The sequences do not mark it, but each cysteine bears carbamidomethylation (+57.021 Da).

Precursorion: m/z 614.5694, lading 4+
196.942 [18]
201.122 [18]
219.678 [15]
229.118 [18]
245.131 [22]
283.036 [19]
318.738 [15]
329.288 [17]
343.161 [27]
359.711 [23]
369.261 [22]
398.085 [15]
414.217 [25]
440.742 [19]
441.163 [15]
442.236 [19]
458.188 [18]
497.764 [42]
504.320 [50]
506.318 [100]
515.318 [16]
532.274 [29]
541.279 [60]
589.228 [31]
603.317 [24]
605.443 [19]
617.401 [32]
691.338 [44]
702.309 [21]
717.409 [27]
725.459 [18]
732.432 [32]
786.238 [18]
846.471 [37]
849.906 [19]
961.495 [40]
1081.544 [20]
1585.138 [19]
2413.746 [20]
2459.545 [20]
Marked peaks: 506.318 b4 | 541.279 b9(2+) | 504.320 y4 | 691.338 b11(2+) | 497.764 b8(2+) | 961.495 y8 | 846.471 y7 | 617.401 y5 | 732.432 y6 | 532.274 b9-H2O(2+) | 717.409 b6 | 343.161 int. NID | 245.131 int. IM | 369.261 b3 | 1081.544 b9 | 440.742 b7(2+) | 201.122 int. ID-CO | 229.118 int. ID | 458.188 int. IDND
Leading candidate: VIRHPNYNSWNIDNDIMLIK, probability 99%
Modifications: none | Error: +0.3 ppm | Matched intensity: 62% | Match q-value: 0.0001

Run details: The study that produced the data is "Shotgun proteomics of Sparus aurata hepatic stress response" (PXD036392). Source organism: Sparus aurata. Liver proteins extracted in urea/thiourea/CHAPS, cleaned up, SP3 digestion with Trypsin/LysC; 500 ng peptides on nanoLC (50 cm C18 EASY-Spray) coupled to Q Exactive, positive-mode DDA top-10 HCD, label-free. Peptides were produced with trypsin as the protease. Data were collected on Q Exactive.